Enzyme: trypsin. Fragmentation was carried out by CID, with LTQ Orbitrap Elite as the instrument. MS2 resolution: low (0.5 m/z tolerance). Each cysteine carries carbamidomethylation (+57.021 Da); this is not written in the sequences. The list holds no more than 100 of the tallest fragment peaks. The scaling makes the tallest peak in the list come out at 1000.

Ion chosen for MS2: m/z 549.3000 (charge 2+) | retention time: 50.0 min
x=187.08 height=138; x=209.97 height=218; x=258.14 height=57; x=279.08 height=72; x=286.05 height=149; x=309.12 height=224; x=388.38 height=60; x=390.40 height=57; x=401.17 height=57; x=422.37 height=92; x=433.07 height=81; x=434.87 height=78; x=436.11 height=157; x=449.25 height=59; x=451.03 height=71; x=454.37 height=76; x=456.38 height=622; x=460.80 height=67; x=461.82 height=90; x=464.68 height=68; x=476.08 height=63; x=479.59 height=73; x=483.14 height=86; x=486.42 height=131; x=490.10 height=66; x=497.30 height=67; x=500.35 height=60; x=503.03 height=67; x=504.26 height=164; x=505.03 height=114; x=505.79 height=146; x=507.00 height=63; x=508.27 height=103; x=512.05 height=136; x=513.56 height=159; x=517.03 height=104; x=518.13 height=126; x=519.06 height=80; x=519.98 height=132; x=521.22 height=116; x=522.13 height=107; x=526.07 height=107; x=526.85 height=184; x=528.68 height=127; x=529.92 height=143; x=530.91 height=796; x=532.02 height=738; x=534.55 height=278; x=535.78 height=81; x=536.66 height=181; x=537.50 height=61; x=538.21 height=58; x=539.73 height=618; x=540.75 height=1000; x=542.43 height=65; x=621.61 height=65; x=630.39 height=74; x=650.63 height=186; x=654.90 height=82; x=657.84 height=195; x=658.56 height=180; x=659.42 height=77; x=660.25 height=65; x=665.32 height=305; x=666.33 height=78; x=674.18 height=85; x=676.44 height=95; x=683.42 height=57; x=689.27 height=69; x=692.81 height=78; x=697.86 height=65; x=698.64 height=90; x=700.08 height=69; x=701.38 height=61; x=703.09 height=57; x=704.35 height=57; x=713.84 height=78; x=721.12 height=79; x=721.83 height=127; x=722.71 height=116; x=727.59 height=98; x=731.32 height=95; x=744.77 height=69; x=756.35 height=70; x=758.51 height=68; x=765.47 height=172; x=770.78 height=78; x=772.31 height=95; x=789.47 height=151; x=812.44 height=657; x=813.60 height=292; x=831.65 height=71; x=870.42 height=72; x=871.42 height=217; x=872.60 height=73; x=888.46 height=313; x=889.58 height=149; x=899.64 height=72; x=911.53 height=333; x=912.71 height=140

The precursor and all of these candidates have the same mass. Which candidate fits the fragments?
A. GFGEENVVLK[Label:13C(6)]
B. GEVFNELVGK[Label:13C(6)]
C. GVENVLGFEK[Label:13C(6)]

Option: B; peptide: GEVFNELVGK[Label:13C(6)].

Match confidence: 0.99
Fragment matches: b2 (187.08); y2 (209.97); a3 (258.14); b3 (286.05); y3 (309.12); y4 (422.37); b4 (433.07); y8++ (456.38); prec-H2O++ (540.75); y6 (665.32); y6 13C (666.33); b6 (676.44); b7-NH3 (772.31); b7 (789.47); y7 (812.44); y7 13C (813.60); b8-H2O (870.42); b8-NH3 (871.42); b8-NH3 13C (872.60); b8 (888.46); b8 13C (889.58); y8 (911.53); y8 13C (912.71)